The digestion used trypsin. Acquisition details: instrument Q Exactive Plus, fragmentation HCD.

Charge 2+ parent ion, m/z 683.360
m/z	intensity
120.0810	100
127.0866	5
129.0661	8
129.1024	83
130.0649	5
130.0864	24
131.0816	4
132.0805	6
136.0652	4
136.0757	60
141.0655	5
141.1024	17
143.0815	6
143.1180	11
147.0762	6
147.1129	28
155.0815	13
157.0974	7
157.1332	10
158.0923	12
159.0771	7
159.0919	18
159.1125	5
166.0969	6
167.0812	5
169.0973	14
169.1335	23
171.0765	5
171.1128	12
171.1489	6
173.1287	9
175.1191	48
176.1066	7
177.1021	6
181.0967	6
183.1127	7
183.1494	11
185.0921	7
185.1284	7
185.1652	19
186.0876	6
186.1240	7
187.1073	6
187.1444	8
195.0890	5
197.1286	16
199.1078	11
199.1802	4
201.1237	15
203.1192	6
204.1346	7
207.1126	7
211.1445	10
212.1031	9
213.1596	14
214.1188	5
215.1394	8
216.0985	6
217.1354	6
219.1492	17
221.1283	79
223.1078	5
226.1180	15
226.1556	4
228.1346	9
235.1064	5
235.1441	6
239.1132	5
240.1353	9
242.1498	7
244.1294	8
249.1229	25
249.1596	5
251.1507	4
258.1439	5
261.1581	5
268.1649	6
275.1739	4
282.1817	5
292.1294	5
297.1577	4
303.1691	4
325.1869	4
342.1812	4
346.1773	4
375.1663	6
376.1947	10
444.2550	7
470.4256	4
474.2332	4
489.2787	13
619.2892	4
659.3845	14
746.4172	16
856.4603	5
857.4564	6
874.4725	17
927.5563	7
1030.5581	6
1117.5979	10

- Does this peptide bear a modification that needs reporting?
  The answer is no.

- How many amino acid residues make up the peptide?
  14 residues.

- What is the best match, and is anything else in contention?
  TFSGVQSGILGGSR (99%)

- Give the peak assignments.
  * 120.08 = imm F
* 221.13 = a2
* 175.12 = y1
* 249.12 = b2
* 874.47 = y9
* 746.42 = y8
* 226.12 = internal-SGV-H2O
* 659.38 = y7
* 489.28 = y5
* 158.09 = y1-NH3
* 376.19 = y4
* 1117.60 = y12
* 240.14 = internal-SGI-H2O
* 228.13 = internal-LGG
* 244.13 = internal-SGV
* 1030.56 = y11
* 857.46 = y9-NH3
* 375.17 = b4-H2O
* 258.14 = internal-SGI
* 292.13 = internal-FSG
* 856.46 = y9-H2O
* 474.23 = b5-H2O